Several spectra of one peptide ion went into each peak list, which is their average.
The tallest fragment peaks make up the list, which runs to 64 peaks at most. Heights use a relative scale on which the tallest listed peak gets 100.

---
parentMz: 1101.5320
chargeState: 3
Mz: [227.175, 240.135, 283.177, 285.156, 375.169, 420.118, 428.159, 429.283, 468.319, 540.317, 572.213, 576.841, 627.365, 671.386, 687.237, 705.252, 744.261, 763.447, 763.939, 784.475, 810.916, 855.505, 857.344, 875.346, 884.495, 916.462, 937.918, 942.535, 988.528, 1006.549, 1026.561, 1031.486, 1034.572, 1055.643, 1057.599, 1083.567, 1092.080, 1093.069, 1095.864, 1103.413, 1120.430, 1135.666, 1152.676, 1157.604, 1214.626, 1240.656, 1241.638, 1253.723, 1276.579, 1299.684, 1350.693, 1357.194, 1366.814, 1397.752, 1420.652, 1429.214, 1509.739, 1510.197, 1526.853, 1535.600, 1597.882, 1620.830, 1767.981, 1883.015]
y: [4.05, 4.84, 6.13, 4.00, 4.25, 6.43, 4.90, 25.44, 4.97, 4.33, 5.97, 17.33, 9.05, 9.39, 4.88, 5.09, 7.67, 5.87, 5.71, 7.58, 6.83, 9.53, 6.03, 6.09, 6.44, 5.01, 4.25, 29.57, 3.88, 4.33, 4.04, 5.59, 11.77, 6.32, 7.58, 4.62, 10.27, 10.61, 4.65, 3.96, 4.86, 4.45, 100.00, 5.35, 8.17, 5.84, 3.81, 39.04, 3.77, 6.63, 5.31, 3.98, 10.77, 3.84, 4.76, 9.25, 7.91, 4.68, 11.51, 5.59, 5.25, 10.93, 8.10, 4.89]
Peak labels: 283.18 = int PGK, 285.16 = int GLN, 375.17 = int C[+57.0215]IT, 420.12 = int C[+57.0215]GSD, 428.16 = b4-18, 429.28 = y4, 540.32 = y5-17, 572.21 = b6-18, 576.84 = y11^2, 627.37 = y12^2, 671.39 = y6, 687.24 = b7-18, 705.25 = b7, 744.26 = b8-18, 784.48 = y7, 855.51 = y8, 857.34 = b9-18, 875.35 = b9, 884.50 = y17^2, 942.54 = y9, 1034.57 = y20^2, 1083.57 = y21-17^2, 1092.08 = y21^2, 1095.86 = p-17^3, 1103.41 = b11-17, 1120.43 = b11, 1135.67 = y11-17, 1152.68 = y11, 1157.60 = y22^2, 1214.63 = y23^2, 1253.72 = y12, 1299.68 = y25^2, 1357.19 = y26^2, 1366.81 = y13, 1429.21 = y28^2, 1526.85 = y14, 1535.60 = b15, 1597.88 = y15, 1767.98 = y17, 1883.02 = y18
ID: EGVC[+57.0215]GSDGLNMN[+0.9840]GKN[+0.9840]GLAC[+57.0215]ITPISALNQPGKK [confident, 99%]
Modifications: carbamidomethylation on C4, deamidation on N12, deamidation on N15 and carbamidomethylation on C19 | Matched intensity: 77% | Cleavages seen: 19 of 31 | Protein: Succinate dehydrogenase iron-sulfur subunit (sdhB, P07014)

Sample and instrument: Source species: Escherichia coli. The method of fragmentation was HCD.